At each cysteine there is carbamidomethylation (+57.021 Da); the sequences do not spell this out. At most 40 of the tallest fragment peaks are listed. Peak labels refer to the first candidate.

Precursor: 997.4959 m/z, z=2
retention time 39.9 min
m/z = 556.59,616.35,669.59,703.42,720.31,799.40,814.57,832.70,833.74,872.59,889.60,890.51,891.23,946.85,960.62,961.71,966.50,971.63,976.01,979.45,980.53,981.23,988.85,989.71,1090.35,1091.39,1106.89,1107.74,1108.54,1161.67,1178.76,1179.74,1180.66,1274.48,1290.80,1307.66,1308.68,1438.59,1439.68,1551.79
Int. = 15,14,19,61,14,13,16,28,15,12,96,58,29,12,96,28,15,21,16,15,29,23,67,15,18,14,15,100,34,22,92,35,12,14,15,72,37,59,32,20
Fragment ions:
y5: 616.35
y6 +S: 703.42
y7 +E: 832.70
y8 +G: 889.60
y9 +A: 960.62
y10 +F: 1107.74
y11 +A: 1178.76
y12 +E: 1307.66
y13 +M: 1438.59
y13^2+: 720.31
y14 +L: 1551.79
b5: 556.59
y7-H2O: 814.57
y8-NH3: 872.59
y11-NH3: 1161.67
y12-NH3: 1290.80
b6-H2O: 669.59
b7-NH3: 799.40
prec-H2O^2+: 988.85
y8 M+1: 890.51
y9 M+1: 961.71
y11 M+1: 1179.74
y12 M+1: 1308.68
y13 M+1: 1439.68
Peptide matches:
  TLNNLMEAFAGESQANRK	very high
Mods: none
Elemental formula: C83H136N26O29S
Share of listed intensity explained: 78%
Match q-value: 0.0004

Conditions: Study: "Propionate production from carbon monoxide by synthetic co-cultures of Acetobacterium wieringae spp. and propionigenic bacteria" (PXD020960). Organisms in this study: Acetobacterium wieringae and Anaerotignum neopropionicum DSM 3847. The sample: strain: Acetobacterium wieringae strain JM + Anaerotignum neopropionicum DSM 3847; material: cell pellet; treatment: carbon monoxide with 20 mM acetate; medium: basal medium with 1 mM formate, 0.1 g/L yeast extract, 20 mM acetate, CO/N2/CO2 (50:30:20) headspace; time: day 15; extract: SDS lysate, in-gel trypsin digest; fraction: gel slice 1. Enzyme: trypsin. Fragmentation was carried out by CID, with LTQ Orbitrap as the instrument. Fragment masses are of low resolution, good to about 0.5 m/z.